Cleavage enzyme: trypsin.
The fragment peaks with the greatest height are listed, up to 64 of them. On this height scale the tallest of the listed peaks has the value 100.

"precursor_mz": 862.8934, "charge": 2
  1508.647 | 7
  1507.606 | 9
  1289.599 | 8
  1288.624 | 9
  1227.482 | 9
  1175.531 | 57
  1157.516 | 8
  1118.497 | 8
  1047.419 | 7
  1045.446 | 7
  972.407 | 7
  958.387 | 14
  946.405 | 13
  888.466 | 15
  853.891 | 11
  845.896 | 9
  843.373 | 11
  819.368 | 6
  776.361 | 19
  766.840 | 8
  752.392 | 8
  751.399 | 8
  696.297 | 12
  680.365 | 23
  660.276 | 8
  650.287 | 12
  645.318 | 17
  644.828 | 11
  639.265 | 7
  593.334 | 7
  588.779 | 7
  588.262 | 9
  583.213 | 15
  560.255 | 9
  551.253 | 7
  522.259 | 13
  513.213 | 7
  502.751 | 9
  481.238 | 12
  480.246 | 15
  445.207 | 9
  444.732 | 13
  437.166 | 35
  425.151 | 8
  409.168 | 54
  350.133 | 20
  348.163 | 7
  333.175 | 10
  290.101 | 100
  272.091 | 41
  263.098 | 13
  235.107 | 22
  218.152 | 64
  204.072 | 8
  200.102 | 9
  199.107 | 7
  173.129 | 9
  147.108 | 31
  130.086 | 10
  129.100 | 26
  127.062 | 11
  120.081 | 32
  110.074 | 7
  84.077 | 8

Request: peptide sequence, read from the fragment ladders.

Precursor record: m/z 862.8934 | charge 2+ | neutral mass 1723.772 Da.

The y-ion series, read from the C-terminus, with a start of 19.018 (water plus a proton):
y1 147.108: +128.090 = K
y2 218.152: +71.044 = A
y3 333.175: +115.023 = D
y4 480.246: +147.071 = F
y5 593.334: +113.088 = L/I
y6 680.365: +87.031 = S
y7 751.399: +71.034 = A
y8 888.466: +137.067 = H
y ion 1175.531: +287.065 = an unresolved gap
y ion 1288.624: +113.093 = L/I
Going from the last y ion to the whole peptide (MH+): 436.16 = an unresolved gap

b series, read from the N-terminus, beginning at a proton (1.007):
b ion 290.101: +289.094 = possibly C + W (order not shown)
b ion 437.166: +147.065 = F

Partial sequence: [289.094]FL[287.065]HASLFDAK. I and L are not distinguished.

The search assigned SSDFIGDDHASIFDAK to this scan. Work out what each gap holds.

289.094 Da is SSD, whose residues add up to 289.091.
287.065 Da is GDD, whose residues add up to 287.075.
The whole peptide comes to 1723.769 Da, against 1723.772 measured.

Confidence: almost certain, 99%
Marked peaks:
y1: 147.108
y2: 218.152
y3: 333.175
y4: 480.246
y5: 593.334
y6: 680.365
y7: 751.399
y8: 888.466
y8^2: 444.732
y10: 1118.497
y11: 1175.531
y11^2: 588.262
y12: 1288.624
y12^2: 644.828
y15^2: 819.368
b3: 290.101
b4: 437.166
b10: 1045.446
b14: 1507.606
y1-18: 129.100
y1-17: 130.086
y10-17^2: 551.253
y11-18: 1157.516
y14-18^2: 766.840
b3-18: 272.091
b12-18: 1227.482
a4: 409.168
precursor-18^2: 853.891
internal DF-28: 235.107
internal DF: 263.098
internal SDF: 350.133
imm. H: 110.074
imm. F: 120.081
y7 13C: 752.392